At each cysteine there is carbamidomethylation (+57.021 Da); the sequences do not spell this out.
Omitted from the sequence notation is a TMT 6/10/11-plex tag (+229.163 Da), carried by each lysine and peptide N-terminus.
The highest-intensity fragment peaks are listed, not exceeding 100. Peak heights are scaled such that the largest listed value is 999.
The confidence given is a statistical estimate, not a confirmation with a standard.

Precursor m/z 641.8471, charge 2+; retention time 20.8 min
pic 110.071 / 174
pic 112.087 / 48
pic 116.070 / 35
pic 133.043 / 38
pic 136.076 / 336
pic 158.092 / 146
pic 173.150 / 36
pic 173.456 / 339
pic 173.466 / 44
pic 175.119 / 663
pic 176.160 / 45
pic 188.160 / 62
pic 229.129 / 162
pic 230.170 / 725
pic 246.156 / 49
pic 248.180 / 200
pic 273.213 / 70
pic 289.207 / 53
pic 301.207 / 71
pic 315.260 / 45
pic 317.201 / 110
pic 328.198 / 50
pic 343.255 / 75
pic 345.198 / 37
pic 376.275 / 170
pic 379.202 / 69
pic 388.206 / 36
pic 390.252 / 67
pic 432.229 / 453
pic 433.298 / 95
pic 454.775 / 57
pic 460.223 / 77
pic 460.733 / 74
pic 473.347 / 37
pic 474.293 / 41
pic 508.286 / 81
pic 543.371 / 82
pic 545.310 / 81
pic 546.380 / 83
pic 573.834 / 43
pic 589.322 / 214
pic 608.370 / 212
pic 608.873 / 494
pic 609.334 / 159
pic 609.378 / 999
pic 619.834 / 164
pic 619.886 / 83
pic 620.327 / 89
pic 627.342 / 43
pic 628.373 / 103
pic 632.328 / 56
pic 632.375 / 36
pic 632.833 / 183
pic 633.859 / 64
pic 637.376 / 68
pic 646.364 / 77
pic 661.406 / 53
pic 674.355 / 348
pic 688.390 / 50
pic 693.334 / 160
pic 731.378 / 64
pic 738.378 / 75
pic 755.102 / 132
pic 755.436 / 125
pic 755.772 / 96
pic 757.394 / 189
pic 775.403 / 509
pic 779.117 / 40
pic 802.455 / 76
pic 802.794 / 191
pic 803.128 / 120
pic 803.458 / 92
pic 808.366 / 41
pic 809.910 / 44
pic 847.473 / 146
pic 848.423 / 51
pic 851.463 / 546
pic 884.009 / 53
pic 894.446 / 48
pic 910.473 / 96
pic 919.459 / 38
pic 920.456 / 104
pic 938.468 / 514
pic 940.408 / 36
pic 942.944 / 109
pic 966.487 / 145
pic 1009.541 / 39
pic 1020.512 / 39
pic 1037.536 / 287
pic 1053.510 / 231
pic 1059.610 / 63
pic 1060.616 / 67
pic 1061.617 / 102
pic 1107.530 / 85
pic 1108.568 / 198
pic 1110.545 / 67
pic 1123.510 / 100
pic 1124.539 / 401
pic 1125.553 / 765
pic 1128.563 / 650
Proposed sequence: SDLETYVAR
Est. probability: 99%
Modifications: only the fixed ones | Share of listed intensity explained: 40% | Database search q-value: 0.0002 | Protein's organism: Homo sapiens | Precursor neutral mass: 1281.680 Da
Interpreted peaks: 112.087 is imm R-NH3, 136.076 is imm Y, 158.092 is y1-NH3, 175.119 is y1, 229.129 is y2-NH3, 230.170 is tag ion, 246.156 is y2, 289.207 is a1, 317.201 is b1, 328.198 is y3-NH3, 432.229 is b2, 508.286 is y4, 545.310 is b3, 609.334 is y5, 646.364 is a4, 674.355 is b4, 738.378 is y6, 757.394 is b5-H2O, 775.403 is b5, 851.463 is y7, 910.473 is a6, 920.456 is b6-H2O, 938.468 is b6, 966.487 is y8, 1009.541 is a7, 1037.536 is b7, 1108.568 is b8

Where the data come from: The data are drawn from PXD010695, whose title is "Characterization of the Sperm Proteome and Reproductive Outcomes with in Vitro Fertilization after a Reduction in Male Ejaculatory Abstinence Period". This sample is of Homo sapiens origin. Conditions of this sample: material: sperm from semen; clinical group: normal. Digest: trypsin. Tandem mass spectra were obtained on Orbitrap Fusion by means of HCD fragmentation.